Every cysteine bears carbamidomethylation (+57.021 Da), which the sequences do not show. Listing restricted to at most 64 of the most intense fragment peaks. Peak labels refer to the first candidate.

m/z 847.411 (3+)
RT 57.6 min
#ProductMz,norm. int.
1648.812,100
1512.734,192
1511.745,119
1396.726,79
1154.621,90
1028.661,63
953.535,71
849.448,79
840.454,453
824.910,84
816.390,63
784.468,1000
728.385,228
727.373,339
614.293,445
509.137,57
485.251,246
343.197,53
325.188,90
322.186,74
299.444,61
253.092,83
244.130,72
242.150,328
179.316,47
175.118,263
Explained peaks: y1+ (175.118); y2+ (322.186); y3+ (485.251); y4+ (614.293); y5+ (727.373); y6+ (840.454); y7+ (953.535); y9+ (1154.621); y11+ (1396.726); y12+ (1511.745); y13+ (1648.812); y13++ (824.910); b2+ (242.150); b3+ (343.197); y13-NH3++ (816.390); b3-H2O+ (325.188); int(HD) (253.092)
Sequence: (carb)-VVTNYNSAHDQNSNLLIEYFR (confidence 0.99)
Elemental formula: C111H166N32O37
Calculated mass: 2539.2092 Da
Matched intensity: 62%
Cleavages seen: 13 of 20
Taxon: Homo sapiens
Stretches of unproven order: V1-V2, N4-A8, Q11-N12, S13-N14

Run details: The sample is from Homo sapiens. Proteins were proteolysed with trypsin. For these spectra the fragmentation method was HCD.